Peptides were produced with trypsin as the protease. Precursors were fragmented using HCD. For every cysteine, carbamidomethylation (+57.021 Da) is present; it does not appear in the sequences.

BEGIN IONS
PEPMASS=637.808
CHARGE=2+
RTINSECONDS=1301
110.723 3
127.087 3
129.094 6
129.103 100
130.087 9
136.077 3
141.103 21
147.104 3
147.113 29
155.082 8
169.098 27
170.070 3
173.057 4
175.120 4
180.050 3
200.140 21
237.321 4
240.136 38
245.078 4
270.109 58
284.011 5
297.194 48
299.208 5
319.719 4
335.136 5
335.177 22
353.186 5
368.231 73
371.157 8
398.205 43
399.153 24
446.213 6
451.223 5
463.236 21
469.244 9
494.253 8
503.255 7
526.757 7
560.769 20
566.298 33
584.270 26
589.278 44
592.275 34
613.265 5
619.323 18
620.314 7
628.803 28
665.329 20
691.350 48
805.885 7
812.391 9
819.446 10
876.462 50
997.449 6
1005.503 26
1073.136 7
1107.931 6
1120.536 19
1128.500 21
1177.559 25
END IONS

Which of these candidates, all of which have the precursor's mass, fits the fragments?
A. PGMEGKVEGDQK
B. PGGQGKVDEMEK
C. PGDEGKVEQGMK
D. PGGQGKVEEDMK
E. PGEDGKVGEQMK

Choice C (PGDEGKVEQGMK). A count of matched b and y ions gives 7 for A, 7 for B, 20 for C, 8 for D and 14 for E.

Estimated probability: 0.99
Fragment ions: 147.113 y1 | 335.177 y3 | 463.236 y4 | 592.275 y5 | 691.350 y6 | 819.446 y7 | 876.462 y8 | 1005.503 y9 | 503.255 y9²⁺ | 1120.536 y10 | 560.769 y10²⁺ | 1177.559 y11 | 589.278 y11²⁺ | 155.082 b2 | 270.109 b3 | 399.153 b4 | 584.270 b6 | 812.391 b8 | 997.449 b10 | 1128.500 b11 | 129.103 y1-H2O | 130.087 y1-NH3 | 446.213 y4-NH3 | 494.253 y9-H2O²⁺ | 665.329 b7-H2O | 127.087 a2 | 371.157 a4 | 628.803 prec-H2O²⁺ | 173.057 GD internal | 245.078 DE internal